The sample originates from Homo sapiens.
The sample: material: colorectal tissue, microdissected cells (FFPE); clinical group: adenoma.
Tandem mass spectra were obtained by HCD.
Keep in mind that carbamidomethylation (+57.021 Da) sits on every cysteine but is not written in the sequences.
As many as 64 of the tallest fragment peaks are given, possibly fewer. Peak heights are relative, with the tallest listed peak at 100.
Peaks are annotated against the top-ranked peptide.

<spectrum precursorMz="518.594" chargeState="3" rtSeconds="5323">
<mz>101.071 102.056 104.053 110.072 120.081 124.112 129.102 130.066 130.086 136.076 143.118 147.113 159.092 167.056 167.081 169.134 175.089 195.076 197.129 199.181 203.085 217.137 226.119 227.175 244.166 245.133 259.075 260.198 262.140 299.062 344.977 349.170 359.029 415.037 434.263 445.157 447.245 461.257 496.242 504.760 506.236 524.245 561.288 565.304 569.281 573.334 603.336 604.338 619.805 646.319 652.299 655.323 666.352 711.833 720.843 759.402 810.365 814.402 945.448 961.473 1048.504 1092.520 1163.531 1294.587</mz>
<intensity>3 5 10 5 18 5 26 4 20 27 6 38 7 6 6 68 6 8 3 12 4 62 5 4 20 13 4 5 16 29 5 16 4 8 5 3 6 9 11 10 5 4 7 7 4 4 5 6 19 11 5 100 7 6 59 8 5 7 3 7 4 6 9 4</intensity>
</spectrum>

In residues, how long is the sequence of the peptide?
A total of 13 residues.

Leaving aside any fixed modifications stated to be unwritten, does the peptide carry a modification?
No modification to report.

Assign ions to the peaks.
147.113: y1 +K, 262.140: y2 +D, 349.170: y3 +S, 175.089: y3++, 496.242: y4 +F, 447.245: y7++ +RQL, 504.760: y8++ +D, 569.281: y9++ +E, 619.805: y10++ +T, 655.323: y11++ +A, 720.843: y12++ +M, 245.133: b2 +IM, 945.448: b8, 129.102: y1-H2O, 130.086: y1-NH3, 646.319: y11-H2O++, 711.833: y12-H2O++, 217.137: a2, 203.085: internal-MA, 101.071: immonium Q, 102.056: immonium E, 104.053: immonium M, 120.081: immonium F

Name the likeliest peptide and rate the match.
IMATEDRQLFSDK
Match confidence: near certain
Runners-up: n/a

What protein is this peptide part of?
Carbamoyl-phosphate synthase [ammonia], mitochondrial (CPS1, P31327), residues 541 to 553.

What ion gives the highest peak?
That's y11++ at m/z 655.323, in other words the last 11 residues (ATEDRQLFSDK), charge 2+.